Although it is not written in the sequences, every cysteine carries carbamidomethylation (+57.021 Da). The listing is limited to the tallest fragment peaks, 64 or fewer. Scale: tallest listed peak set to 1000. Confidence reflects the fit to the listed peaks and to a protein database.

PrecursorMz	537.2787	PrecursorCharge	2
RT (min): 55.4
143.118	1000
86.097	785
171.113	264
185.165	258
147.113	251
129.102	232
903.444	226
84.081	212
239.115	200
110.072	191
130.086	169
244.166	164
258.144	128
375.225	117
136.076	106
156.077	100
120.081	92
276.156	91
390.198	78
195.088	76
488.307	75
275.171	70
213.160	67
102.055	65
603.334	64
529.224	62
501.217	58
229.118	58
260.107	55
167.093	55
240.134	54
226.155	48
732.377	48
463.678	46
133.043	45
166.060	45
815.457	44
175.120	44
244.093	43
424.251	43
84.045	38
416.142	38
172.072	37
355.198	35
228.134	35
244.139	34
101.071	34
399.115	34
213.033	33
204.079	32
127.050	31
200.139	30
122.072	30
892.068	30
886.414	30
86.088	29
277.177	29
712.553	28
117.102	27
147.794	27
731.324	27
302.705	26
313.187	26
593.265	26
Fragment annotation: 147.113 y1 +K, 276.156 y2 +E, 375.225 y3 +V, 488.307 y4 +L, 603.334 y5 +D, 732.377 y6 +E, 903.444 y8 +GN, 171.113 b2 +GL, 228.134 b3 +G, 129.102 y1-H2O, 130.086 y1-NH3, 258.144 y2-H2O, 886.414 y8-NH3, 143.118 a2, 200.139 a3, 172.072 internal GN, 185.165 internal LV-CO, 213.160 internal LV, 229.118 internal DL, 244.093 internal NE, 416.142 internal GNED, 84.045 E-H2O immonium, 84.081 K-NH3 immonium, 86.097 L/I immonium, 102.055 E immonium
Shortlist:
  GLGNEDLVEK	confident
Modified residues: none
Formula: C45H76N12O18
Mass error: +2.6 ppm
Backbone bonds with an ion: 8 of 9
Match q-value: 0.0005

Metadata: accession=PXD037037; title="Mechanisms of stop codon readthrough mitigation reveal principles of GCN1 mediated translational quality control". The study covers Caenorhabditis elegans and Homo sapiens. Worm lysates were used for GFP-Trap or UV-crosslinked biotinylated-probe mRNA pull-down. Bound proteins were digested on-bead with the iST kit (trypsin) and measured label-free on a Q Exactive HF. The protein sample was treated with trypsin for digestion. Tandem mass spectra were obtained on Q Exactive HF by means of HCD fragmentation.